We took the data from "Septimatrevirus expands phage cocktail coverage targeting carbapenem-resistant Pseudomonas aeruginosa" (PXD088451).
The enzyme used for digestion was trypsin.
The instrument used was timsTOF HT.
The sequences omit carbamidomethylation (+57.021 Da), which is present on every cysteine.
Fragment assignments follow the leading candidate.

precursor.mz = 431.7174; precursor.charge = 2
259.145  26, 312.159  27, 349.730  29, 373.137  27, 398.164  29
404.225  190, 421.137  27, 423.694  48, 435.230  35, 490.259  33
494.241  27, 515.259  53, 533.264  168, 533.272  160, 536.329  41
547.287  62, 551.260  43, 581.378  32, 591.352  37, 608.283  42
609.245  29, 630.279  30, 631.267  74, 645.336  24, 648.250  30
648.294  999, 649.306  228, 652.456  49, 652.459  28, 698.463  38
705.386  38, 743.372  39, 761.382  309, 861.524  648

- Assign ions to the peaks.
  y5	648.29
y6	761.38
y3	404.23
y4	533.26
y5-NH3	631.27
y4-H2O	515.26
y6-H2O	743.37
y5-H2O	630.28
b3-H2O	312.16
DEQ internal	373.14
y2-NH3	259.15

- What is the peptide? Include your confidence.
  1. TLDEQTR | 98%

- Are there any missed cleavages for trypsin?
  Zero.